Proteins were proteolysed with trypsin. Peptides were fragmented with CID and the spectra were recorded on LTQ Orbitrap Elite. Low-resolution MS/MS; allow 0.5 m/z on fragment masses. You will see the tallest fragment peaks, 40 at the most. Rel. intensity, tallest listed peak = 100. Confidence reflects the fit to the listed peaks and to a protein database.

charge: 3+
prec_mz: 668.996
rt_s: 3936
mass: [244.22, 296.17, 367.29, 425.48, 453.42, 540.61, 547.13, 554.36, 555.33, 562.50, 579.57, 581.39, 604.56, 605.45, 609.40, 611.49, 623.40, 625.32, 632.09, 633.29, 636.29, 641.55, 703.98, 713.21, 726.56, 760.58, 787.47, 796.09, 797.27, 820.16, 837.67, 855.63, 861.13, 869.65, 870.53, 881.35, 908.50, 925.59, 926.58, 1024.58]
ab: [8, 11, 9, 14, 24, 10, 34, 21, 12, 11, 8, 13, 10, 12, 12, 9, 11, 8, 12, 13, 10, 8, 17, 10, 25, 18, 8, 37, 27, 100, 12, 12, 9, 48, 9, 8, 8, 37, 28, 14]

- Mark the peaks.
  y2 +PK at 244.22; y4 +YF at 554.36; y7 +QQD at 925.59; y8 +V at 1024.58; y11(2+) +NHM at 703.98; y12(2+) +L at 760.58; y13(2+) +A at 796.09; y14(2+) +M[Oxidation] at 869.65; b13(2+) at 726.56; b15(2+) +YF at 881.35; y7-NH3 at 908.50; b6-H2O at 581.39; y7 iso1 at 926.58

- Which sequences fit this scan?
  GPLM[Oxidation]ALNHMVQQDYFPK
Match probability: 0.99

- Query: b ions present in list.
  b13 and b15.

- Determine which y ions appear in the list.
  y2, y4, y7, y8, y11, y12, y13 and y14.

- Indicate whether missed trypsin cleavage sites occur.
  The peptide contains none.

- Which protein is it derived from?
  Ran GTPase-activating protein 1 (RANGAP1, P46060), residues 537 to 553.